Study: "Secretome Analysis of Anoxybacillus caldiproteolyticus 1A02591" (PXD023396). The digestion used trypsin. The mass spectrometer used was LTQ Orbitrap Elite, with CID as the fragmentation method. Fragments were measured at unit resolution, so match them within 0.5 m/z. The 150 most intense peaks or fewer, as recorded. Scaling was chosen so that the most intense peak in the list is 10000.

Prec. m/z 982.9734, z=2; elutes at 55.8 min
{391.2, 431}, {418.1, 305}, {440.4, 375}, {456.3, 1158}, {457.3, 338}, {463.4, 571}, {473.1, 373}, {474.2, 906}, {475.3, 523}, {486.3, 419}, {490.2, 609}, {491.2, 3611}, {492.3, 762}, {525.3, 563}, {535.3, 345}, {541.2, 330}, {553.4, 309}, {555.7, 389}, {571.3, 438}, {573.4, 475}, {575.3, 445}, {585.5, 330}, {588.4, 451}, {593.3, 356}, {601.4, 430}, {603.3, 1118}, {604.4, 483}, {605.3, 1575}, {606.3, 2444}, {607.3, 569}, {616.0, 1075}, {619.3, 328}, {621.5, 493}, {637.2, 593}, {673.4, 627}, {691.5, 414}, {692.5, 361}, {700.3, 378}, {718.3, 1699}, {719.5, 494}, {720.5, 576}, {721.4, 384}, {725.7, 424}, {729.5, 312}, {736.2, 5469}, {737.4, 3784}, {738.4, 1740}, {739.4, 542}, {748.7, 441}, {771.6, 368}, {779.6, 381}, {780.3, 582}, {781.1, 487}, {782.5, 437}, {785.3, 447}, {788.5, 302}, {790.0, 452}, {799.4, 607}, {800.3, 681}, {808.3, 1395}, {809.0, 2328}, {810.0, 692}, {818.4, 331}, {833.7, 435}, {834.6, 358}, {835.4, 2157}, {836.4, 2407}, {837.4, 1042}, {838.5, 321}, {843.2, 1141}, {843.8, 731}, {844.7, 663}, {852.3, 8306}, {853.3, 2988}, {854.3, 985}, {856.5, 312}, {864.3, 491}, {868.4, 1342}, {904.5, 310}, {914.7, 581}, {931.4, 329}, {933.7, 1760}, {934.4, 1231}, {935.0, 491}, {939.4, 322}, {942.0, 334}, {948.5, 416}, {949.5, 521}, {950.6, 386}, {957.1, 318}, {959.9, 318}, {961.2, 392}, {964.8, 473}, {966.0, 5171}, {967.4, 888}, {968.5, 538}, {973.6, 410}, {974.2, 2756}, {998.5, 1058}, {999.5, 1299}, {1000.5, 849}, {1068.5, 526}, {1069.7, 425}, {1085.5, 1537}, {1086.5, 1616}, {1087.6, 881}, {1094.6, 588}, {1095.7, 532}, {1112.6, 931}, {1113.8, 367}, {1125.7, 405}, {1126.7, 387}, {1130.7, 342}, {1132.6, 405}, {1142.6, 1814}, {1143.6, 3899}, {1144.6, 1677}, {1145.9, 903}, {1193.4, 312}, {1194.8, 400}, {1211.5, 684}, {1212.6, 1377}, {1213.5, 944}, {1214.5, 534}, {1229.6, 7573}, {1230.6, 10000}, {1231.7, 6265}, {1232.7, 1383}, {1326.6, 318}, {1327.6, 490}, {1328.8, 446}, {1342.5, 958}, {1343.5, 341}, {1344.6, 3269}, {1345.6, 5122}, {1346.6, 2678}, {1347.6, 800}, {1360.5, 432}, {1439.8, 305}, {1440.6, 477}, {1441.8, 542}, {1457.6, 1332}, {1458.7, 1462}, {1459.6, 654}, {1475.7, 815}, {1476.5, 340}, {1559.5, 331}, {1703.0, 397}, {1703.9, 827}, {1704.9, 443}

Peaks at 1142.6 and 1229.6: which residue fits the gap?
gap=87.0; residue=serine (S); residue mass=87.0

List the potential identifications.
  VYSGTLDSGSYVMNSTKR (0.99)

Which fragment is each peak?
474.2: y4-NH3
490.2: b5-H2O
491.2: y4
492.3: y4 13C
593.3: a6
603.3: b6-H2O
604.4: b6-H2O 13C
605.3: y5
718.3: b7-H2O or y6-H2O
736.2: b7 or y6
808.3: y15(2+)
818.4: y7-NH3
835.4: y7
852.3: y16(2+)
933.7: y17(2+)
939.4: a10
949.5: b10-H2O
950.6: b10-H2O 13C
967.4: b10
968.5: b10 13C
974.2: precursor-H2O(2+)
998.5: y8
1068.5: y9-NH3
1085.5: y9
1142.6: y10
1212.6: y11-NH3
1213.5: y11-NH3 13C
1229.6: y11
1326.6: y12-H2O
1327.6: y12-NH3
1342.5: b13-H2O
1343.5: b13-H2O 13C
1344.6: y12
1360.5: b13
1440.6: y13-NH3
1457.6: y13 or b14-NH3

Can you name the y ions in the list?
y4, y5, y7, y8, y9, y10, y11, y12, y15, y16 and y17.